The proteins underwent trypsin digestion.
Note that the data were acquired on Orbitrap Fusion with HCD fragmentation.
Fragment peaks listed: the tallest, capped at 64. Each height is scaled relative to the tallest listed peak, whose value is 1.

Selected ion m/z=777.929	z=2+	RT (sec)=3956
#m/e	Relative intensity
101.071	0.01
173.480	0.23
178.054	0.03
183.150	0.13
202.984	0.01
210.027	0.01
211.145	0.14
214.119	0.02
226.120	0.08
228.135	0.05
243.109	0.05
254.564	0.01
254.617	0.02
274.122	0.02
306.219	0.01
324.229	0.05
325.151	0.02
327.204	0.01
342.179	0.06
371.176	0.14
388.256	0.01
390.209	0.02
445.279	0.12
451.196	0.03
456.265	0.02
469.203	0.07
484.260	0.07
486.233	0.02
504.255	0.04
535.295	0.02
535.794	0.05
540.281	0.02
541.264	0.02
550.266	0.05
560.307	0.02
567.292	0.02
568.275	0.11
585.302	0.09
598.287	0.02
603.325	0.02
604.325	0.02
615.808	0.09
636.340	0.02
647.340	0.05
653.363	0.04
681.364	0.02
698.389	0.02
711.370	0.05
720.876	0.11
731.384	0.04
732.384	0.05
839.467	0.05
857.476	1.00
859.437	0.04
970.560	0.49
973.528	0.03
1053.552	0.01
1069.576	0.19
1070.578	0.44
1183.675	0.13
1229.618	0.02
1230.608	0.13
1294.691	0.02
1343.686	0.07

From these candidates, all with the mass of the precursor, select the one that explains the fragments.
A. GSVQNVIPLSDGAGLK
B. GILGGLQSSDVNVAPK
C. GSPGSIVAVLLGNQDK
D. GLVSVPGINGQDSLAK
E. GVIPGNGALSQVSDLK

Answer: A
Matched fragment ions of the b and y series: 10 for A, 1 for B, 0 for C, 0 for D and 0 for E.

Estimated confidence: confident, 99%
Annotation: 857.476 = y9; 970.560 = y10; 211.145 = int(IP); 1183.675 = y12; 183.150 = int(IP-CO); 445.279 = y5; 568.275 = b6-NH3; 585.302 = b6; 226.120 = b3-H2O; 469.203 = b5-NH3; 342.179 = int(VQN); 243.109 = int(QN); 324.229 = int(IPL); 839.467 = y9-H2O; 228.135 = int(VQ); 647.340 = y7; 214.119 = int(NV); 698.389 = b7; 560.307 = y6; 486.233 = b5; 681.364 = b7-NH3; 567.292 = b6-H2O; 541.264 = int(PLSDGA); 101.071 = immonium Q; 388.256 = y4; 327.204 = int(NVI)